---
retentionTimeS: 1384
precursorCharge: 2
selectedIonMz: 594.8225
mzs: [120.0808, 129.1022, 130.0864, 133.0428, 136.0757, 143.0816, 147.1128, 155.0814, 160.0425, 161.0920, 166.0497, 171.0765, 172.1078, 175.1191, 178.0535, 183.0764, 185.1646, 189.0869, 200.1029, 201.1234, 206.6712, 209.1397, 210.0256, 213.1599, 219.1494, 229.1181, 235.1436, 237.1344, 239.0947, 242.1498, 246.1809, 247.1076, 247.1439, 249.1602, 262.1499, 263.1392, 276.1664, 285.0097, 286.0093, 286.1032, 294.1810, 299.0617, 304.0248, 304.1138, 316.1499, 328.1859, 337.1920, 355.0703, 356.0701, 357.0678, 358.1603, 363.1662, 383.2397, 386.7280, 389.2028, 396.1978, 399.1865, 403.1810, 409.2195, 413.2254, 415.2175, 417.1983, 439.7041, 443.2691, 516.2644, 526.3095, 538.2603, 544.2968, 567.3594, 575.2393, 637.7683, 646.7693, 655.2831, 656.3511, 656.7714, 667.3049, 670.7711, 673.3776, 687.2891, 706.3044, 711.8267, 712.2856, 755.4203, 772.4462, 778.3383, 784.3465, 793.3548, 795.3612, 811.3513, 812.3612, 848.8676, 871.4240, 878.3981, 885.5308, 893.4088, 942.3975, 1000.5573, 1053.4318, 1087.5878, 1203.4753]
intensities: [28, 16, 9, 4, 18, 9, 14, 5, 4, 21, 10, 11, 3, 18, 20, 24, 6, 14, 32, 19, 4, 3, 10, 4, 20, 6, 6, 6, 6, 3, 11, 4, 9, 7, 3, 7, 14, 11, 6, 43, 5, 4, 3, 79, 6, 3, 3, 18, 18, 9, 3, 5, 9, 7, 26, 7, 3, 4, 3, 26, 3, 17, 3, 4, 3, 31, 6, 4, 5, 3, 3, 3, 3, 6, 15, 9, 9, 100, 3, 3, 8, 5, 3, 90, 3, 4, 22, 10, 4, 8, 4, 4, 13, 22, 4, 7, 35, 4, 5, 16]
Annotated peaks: 175.1191 = y1 | 276.1664 = y2 | 413.2254 = y3 | 526.3095 = y4 | 673.3776 = y5 | 337.1920 = y5^2 | 772.4462 = y6 | 386.7280 = y6^2 | 885.5308 = y7 | 443.2691 = y7^2 | 1000.5573 = y8 | 1087.5878 = y9 | 544.2968 = y9^2 | 189.0869 = b2 | 304.1138 = b3 | 417.1983 = b4 | 516.2644 = b5 | 396.1978 = y3-17 | 656.3511 = y5-17 | 328.1859 = y5-18^2 | 755.4203 = y6-17 | 171.0765 = b2-18 | 286.1032 = b3-18 | 399.1865 = b4-18 | 161.0920 = a2 | 389.2028 = a4 | 185.1646 = int IV-28 | 201.1234 = int DI-28 | 213.1599 = int IV | 219.1494 = int VF-28 | 229.1181 = int DI | 247.1439 = int VF | 316.1499 = int SDI | 415.2175 = int SDIV | 120.0808 = F immonium
Matches:
* TSDIVFLHTR (99%)
Calculated mass: 1187.6299 Da
Precursor mass error: +0.5 ppm
Intensity explained: 57%
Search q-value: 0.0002
Protein's organism: Homo sapiens
Measured neutral mass: 1187.630 Da

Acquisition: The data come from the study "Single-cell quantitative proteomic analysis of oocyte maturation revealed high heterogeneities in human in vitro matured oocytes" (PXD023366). The specimen is from Homo sapiens. Sample details: material: oocyte (single cell); time: metaphase II; treatment: in vitro maturation. The protein sample was treated with trypsin for digestion. Note that the data were acquired on Q Exactive HF with HCD fragmentation.